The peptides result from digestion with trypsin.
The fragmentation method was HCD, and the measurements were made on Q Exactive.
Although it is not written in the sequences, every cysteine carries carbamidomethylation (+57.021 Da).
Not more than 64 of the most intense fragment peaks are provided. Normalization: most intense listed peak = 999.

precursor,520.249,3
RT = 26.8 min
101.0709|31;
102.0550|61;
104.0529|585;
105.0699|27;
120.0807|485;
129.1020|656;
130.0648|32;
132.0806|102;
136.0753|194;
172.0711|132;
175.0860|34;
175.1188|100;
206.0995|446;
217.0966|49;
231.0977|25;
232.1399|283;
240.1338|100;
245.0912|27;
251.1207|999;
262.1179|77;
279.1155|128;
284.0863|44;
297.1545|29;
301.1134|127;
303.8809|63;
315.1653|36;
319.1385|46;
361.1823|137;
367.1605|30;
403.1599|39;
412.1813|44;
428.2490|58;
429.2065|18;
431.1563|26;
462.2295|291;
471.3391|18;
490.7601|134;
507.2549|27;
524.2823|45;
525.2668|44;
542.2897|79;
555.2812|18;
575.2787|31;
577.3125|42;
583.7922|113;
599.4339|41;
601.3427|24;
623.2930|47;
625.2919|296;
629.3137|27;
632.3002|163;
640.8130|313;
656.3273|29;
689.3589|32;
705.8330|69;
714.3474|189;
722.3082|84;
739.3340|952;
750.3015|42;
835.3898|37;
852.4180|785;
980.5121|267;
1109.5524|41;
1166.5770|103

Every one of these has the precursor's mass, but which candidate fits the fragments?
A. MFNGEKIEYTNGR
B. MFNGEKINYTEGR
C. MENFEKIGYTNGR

Candidate B: MFNGEKINYTEGR.

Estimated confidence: 0.99
Assigned peaks:
102.0550  imm(E)
104.0529  imm(M)
120.0807  imm(F)
136.0753  imm(Y)
172.0711  internal NG
175.1188  y1
231.0977  internal TE
232.1399  y2
251.1207  a2
262.1179  internal FN
279.1155  b2
297.1545  internal GEK-H2O
301.1134  internal NGE
315.1653  internal GEK
319.1385  internal FNG
361.1823  y3
428.2490  internal GEKI
429.2065  internal NGEK
462.2295  y4
490.7601  y8²⁺
555.2812  y9²⁺
575.2787  y10-NH3²⁺
583.7922  y10²⁺
625.2919  y5
632.3002  y11-NH3²⁺
640.8130  y11²⁺
705.8330  y12-NH3²⁺
714.3474  y12²⁺
722.3082  y6-NH3
739.3340  y6
835.3898  y7-NH3
852.4180  y7
980.5121  y8
1109.5524  y9
1166.5770  y10